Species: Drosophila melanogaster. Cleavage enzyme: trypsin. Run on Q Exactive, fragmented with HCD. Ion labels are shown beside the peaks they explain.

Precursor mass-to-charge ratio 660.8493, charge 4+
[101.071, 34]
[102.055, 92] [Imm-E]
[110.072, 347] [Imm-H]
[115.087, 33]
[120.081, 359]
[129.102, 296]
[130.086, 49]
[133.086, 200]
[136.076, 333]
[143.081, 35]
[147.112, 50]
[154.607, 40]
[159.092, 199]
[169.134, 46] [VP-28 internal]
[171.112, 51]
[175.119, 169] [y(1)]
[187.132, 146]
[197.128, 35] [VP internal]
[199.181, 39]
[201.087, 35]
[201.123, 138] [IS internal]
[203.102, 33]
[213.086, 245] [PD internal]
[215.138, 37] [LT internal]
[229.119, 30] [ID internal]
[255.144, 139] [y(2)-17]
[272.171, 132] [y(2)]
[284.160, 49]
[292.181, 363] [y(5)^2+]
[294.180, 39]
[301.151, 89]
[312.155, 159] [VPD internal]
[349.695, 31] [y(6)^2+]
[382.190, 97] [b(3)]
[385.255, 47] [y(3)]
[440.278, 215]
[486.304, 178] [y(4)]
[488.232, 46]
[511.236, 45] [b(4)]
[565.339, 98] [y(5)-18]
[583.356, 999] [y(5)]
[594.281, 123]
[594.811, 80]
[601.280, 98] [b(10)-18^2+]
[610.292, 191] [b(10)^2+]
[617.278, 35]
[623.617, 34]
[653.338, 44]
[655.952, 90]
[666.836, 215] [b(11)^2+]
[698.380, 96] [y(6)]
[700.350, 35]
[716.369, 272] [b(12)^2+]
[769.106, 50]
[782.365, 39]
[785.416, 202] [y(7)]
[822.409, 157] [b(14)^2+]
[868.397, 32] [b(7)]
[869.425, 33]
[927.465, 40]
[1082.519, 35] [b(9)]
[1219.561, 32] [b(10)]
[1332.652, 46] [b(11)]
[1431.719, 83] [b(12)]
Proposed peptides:
1) IMHEIDELTHIVPDVISDPTLPR: 0.99
PTMs: none | Chemical formula: C117H190N30O37S | Calculated monoisotopic mass: 2639.3629 Da | Precursor mass error: +2.0 ppm | Intensity explained: 62% | Bonds covered: 15 of 22 | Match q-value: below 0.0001 | Residues the ladder does not order: I1-H3, I5-E7, L8-T9, P13-D14, V15-I16